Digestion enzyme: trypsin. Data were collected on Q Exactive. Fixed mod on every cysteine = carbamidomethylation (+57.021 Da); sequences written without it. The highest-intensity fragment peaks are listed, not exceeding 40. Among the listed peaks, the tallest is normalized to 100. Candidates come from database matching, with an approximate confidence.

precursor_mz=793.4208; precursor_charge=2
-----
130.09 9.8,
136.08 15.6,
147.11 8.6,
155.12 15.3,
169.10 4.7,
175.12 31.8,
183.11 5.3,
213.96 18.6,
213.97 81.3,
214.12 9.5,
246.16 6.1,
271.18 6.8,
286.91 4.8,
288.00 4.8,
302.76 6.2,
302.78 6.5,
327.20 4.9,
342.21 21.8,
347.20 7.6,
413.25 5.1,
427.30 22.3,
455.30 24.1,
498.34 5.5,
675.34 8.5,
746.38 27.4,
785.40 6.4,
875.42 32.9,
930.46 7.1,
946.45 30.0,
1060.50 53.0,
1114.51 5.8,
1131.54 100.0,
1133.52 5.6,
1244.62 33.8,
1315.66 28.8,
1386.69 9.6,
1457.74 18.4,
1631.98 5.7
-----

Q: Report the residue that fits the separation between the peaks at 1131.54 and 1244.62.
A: Between the peaks lies a gap of 113.08, matching leucine or isoleucine (L/I), for which the residue mass is 113.08.

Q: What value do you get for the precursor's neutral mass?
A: Mass (neutral) 1584.827 Da, computed as (m/z − 1.00728) × 2.

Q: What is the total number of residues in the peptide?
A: The peptide has 16 residues.

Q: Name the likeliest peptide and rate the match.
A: KAAAIANAEAQAETAR (confidence 99%)

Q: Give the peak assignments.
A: y1 = 175.12, b2-NH3 = 183.11, internal-AAA = 214.12, y2 = 246.16, b3 = 271.18, internal-AAAI = 327.20, b4 = 342.21, y3 = 347.20, a5 = 427.30, b5 = 455.30, y6 = 675.34, y7 = 746.38, y8 = 875.42, y9 = 946.45, y10 = 1060.50, y11-NH3 = 1114.51, y11 = 1131.54, y12 = 1244.62, y13 = 1315.66, y14 = 1386.69, y15 = 1457.74

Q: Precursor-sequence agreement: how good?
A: The computed m/z is 793.4183; the error is therefore +3.2 ppm.

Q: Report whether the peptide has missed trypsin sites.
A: 1 skipped, after K1.